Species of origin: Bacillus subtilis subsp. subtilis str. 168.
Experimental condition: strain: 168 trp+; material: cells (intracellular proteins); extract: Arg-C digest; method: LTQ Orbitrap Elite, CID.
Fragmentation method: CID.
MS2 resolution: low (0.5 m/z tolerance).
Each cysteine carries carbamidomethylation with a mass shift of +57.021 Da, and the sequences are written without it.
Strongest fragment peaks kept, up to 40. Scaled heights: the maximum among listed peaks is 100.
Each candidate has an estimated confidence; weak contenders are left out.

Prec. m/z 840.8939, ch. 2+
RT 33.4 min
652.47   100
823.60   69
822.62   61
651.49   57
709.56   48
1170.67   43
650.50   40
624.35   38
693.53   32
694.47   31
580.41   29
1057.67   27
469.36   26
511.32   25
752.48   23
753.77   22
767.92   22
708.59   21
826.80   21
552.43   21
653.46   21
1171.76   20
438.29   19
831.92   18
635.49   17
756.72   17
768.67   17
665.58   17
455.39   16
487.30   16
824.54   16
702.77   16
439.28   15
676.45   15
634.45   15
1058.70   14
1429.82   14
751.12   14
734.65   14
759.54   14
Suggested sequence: HNGEWKFSAIGSGYQ, probability 99%
Modifications: none
Calculated mass: 1679.7692 Da
Precursor error: +2.4 ppm
Share of listed intensity explained: 24%
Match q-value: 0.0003
Protein match: General stress protein 16U (yceD, P80875)
Position in protein: 164-178
Stretches of unproven order: H1-N2, G3-E4, F7-I10, G11-Y14
What each peak is:
* 1170.67 = b10
* 624.35 = y6 or b5
* 1057.67 = y10
* 511.32 = y5
* 752.48 = b6
* 767.92 = b14^2+
* 1171.76 = b10 iso1
* 438.29 = b4
* 831.92 = precursor-H2O^2+
* 1058.70 = y10 iso1
* 1429.82 = y13